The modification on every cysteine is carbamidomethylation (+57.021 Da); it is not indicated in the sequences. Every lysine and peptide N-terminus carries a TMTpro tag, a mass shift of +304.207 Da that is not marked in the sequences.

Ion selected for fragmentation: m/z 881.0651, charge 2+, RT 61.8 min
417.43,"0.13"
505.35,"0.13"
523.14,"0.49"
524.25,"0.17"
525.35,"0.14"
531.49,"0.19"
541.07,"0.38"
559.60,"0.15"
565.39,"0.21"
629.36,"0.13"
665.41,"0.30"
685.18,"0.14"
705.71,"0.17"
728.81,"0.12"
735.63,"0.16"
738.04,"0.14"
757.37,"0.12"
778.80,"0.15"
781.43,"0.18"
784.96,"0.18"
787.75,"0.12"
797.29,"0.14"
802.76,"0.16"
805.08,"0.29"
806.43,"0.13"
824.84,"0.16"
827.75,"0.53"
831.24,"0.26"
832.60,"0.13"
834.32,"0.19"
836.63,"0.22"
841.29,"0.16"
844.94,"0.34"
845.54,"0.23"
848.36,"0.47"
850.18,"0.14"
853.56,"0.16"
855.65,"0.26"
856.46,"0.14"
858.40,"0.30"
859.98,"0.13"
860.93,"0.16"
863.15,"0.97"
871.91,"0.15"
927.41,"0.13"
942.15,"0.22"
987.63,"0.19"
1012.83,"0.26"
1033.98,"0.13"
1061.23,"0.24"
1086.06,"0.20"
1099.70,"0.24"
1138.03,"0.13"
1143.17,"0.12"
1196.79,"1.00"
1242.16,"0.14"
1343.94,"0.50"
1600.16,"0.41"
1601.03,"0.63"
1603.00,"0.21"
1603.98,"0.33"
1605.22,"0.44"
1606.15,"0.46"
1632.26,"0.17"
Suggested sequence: LFGAKAGGK
Probability correct: 0.90
Mods: only the fixed ones
Elemental formula: C63[13C]21H140N14[15N]6O19
Theoretical neutral mass: 1760.1130 Da
Precursor mass error: +1.5 ppm
Share of listed intensity explained: 12%
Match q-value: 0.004
Protein's organism: Homo sapiens
Ions assigned: 1196.79 y7+; 1343.94 y8+; 565.39 y3+ or b2+; 871.91 p-H2O++

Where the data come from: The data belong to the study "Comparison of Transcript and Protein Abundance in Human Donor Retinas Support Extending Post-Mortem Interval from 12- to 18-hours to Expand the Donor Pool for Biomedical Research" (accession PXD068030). Organism of origin: Homo sapiens. The study tested whether extending the post-mortem interval from 12 to 18 hours changes transcript and protein abundance in human donor retinas. Paired eyes from 7 donors were used: the right eye retina was preserved at 12 hours and the left eye at 18 hours. Proteins were measured by TMTpro 16-plex quantitative proteomics, with all samples in one multiplex split into high-pH fractions. Experimental condition: material: retina (macular punch inferior to fovea); mixed in multiplex: post-mortem interval 12 h and 18 h, 7 donors; fraction: high pH fraction 50% acetonitrile. Proteolysis: trypsin. MS/MS on Orbitrap Eclipse, fragmentation by CID. The fragment scans are low resolution (about ±0.5 m/z).